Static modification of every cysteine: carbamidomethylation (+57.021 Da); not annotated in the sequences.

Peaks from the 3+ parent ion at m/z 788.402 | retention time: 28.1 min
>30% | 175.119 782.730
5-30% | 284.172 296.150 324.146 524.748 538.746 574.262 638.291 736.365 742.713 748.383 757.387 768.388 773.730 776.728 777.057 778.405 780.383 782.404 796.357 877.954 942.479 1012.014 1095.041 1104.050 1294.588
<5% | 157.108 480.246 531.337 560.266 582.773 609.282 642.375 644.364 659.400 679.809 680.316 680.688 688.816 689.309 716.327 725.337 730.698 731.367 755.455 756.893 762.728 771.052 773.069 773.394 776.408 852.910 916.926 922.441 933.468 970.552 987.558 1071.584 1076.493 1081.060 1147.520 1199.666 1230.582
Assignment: HWREWGSHAQTSQIQSIRR
Confidence in the match: high
Could also be: none
Formula: C102H155N37O29
Calculated monoisotopic mass: 2362.1791 Da
From protein: Beta-crystallin A3 (CRYBA1, P11843)
Protein positions: 194-212
Protein's organism: Bos taurus
Precursor neutral mass: 2362.184 Da
Order not shown by the fragments: W5-H8, S12-Q13, S16-R18
Fragment matches:
m/z 157.108: y1-H2O
m/z 175.119: y1
m/z 296.150: a2
m/z 324.146: b2
m/z 480.246: b3
m/z 531.337: y4
m/z 538.746: b8++
m/z 574.262: b9++
m/z 609.282: b4
m/z 638.291: b10++
m/z 642.375: y5-NH3
m/z 644.364: y11++
m/z 659.400: y5
m/z 679.809: b11-H2O++
m/z 680.316: b11-H2O++ isotope
m/z 680.688: y17+++
m/z 688.816: b11++
m/z 742.713: y18+++
m/z 755.455: y6-NH3
m/z 776.408: y14-NH3++
m/z 782.404: precursor-H2O+++
m/z 782.730: precursor-NH3+++
m/z 796.357: b13++
m/z 852.910: b14++
m/z 877.954: y15++
m/z 916.926: b15++
m/z 933.468: y16-H2O++
m/z 942.479: y16++
m/z 970.552: y8-NH3
m/z 987.558: y8
m/z 1012.014: y17-NH3++
m/z 1071.584: y9-NH3
m/z 1076.493: b8
m/z 1095.041: b18++
m/z 1147.520: b9
m/z 1199.666: y10-NH3

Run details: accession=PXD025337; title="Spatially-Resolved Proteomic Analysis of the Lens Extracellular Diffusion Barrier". The sample was prepared from Bos taurus. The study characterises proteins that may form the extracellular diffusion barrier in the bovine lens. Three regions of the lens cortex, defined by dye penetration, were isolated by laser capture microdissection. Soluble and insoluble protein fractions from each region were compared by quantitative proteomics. The sample: material: lens cortex (laser capture microdissected). The protein sample was treated with trypsin for digestion. The instrument was Q Exactive Plus, and the fragmentation method was HCD.